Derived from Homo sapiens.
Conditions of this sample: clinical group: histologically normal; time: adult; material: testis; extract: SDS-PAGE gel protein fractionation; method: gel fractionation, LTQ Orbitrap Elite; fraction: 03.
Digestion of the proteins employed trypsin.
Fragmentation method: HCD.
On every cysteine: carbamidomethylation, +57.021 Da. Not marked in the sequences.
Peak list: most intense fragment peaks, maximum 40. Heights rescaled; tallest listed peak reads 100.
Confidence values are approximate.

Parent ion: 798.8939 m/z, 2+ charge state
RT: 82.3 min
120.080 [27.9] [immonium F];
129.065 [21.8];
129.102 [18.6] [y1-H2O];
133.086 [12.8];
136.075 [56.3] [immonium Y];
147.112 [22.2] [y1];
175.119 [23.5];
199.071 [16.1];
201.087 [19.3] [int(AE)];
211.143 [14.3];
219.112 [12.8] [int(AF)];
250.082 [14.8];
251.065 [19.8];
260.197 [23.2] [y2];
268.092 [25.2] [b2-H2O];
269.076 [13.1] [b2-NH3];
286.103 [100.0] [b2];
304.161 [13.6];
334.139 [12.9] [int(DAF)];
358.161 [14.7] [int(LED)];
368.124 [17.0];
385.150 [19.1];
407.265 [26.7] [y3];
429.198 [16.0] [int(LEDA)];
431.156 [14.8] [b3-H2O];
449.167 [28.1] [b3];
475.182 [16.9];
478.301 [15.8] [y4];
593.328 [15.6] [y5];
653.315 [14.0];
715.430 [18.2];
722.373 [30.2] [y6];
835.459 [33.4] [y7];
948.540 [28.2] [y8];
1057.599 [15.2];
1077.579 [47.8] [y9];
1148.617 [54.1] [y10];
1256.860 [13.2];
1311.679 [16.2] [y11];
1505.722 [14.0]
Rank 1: (ac)-ENYAELLEDAFLK (prob. 99%)
Formula: C73H109N15O25
Monoisotopic mass: 1595.7719 Da
Mass error: +0.8 ppm
Intensity explained: 72%
Protein: Collagen alpha-1(VI) chain (COL6A1, P12109)
Location: 791-803
Taxon: Homo sapiens
Precursor neutral mass: 1595.773 Da